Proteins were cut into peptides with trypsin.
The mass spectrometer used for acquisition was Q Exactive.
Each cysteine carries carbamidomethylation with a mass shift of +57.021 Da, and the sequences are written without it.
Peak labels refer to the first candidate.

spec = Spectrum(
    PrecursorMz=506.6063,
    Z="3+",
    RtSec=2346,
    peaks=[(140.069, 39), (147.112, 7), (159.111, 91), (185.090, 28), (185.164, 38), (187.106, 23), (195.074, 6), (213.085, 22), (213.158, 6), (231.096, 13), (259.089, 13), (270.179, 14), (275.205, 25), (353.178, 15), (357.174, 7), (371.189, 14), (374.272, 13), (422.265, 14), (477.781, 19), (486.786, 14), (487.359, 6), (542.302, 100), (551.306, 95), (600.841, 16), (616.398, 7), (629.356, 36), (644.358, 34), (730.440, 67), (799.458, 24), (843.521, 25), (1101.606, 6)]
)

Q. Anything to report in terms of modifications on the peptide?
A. No, nothing to report.

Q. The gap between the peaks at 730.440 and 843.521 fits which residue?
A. A residue mass of 113.084, that of leucine or isoleucine (L/I), matches the observed gap of 113.081.

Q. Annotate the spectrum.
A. 147.112 (y1), 275.205 (y2), 374.272 (y3), 487.359 (y4), 616.398 (y5), 730.440 (y6), 843.521 (y7), 422.265 (y7++), 486.786 (y8++), 1101.606 (y9), 551.306 (y9++), 600.841 (y10++), 644.358 (y11++), 231.096 (b2), 477.781 (y8-H2O++), 542.302 (y9-H2O++), 213.085 (b2-H2O), 159.111 (internal SV-CO), 185.164 (internal IV-CO), 187.106 (internal SV), 213.158 (internal IV), 259.089 (internal EE), 357.174 (internal EIN)

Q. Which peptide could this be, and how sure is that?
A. ETSVEEINEIVKK
Confidence in the match: 99%

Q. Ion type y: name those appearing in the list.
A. y1, y2, y3, y4, y5, y6, y7, y8, y9, y10 and y11.